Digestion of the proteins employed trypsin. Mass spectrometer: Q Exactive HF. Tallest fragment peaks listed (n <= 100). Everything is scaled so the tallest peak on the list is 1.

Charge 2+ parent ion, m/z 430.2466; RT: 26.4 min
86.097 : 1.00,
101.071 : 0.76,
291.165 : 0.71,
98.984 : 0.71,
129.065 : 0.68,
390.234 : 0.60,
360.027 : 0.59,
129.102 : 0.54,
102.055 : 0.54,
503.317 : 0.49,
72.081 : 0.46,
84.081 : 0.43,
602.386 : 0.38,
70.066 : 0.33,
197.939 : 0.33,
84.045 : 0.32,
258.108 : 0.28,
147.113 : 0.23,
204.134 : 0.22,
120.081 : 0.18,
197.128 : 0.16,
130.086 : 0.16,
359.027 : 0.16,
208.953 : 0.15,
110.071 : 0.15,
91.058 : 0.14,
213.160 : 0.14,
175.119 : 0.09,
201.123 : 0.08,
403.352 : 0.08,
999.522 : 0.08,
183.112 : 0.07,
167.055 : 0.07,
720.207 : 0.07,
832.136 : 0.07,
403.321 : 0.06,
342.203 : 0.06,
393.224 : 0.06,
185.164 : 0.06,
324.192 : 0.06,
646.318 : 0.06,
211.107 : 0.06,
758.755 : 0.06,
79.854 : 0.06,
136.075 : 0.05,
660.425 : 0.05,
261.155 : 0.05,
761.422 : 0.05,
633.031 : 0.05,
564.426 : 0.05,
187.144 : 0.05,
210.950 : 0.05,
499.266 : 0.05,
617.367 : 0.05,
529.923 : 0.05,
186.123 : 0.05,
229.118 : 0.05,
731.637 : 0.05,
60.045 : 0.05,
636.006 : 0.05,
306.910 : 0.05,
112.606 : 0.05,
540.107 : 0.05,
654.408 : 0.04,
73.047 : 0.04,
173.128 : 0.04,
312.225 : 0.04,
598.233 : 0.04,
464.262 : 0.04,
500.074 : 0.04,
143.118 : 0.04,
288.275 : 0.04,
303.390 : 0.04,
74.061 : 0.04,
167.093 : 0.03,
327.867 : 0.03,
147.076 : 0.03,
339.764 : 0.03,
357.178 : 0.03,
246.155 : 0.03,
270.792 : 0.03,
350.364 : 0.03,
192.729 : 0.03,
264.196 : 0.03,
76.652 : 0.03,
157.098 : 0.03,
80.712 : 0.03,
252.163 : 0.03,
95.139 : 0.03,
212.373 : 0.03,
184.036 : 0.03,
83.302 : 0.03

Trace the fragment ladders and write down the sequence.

A neutral mass of 858.479 Da follows from the precursor at m/z 430.2466 with charge 2+.

y ladder (C-terminus first), start = water + proton (19.018):
y1 147.113: +128.095 = K
y2 204.134: +57.021 = G
y3 291.165: +87.031 = S
y4 390.234: +99.069 = V
y5 503.317: +113.083 = L/I
y6 602.386: +99.069 = V
What is left from the last y ion to MH+: 257.10 = a gap that could be A + W, or C(+57.02) + P, or E + Q

b series, N-terminal residue first, counted from a proton (1.007):
b? 129.065: +128.058 = a gap that could be Q, or A + G
b? 258.108: +129.043 = E
b? 357.178: +99.070 = V

So far the sequence reads {128.058}EVLVSGK, with masses in place of the unread parts. Read L as L or I.

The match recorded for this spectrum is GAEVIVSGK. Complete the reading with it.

128.058 Da is GA, whose residues add up to 128.059.
The peptide's calculated mass is 858.481 Da.

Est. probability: 99%
Fragment assignments: 60.045: imm(S), 72.081: imm(V), 84.045: imm(E-H2O), 84.081: imm(K-NH3), 86.097: imm(L/I), 101.071: a2+, 102.055: imm(E), 129.065: b2+, 129.102: y1-H2O+, 130.086: y1-NH3+, 147.113: y1+, 185.164: internal-VI-CO, 186.123: y2-H2O+, 201.123: internal-EV-CO, 204.134: y2+, 211.107: internal-EV-H2O, 213.160: internal-VI, 229.118: internal-EV, 252.163: y5++, 258.108: b3+, 291.165: y3+, 324.192: internal-EVI-H2O, 342.203: internal-EVI, 357.178: b4+, 390.234: y4+, 393.224: y8-NH3++, 503.317: y5+, 602.386: y6+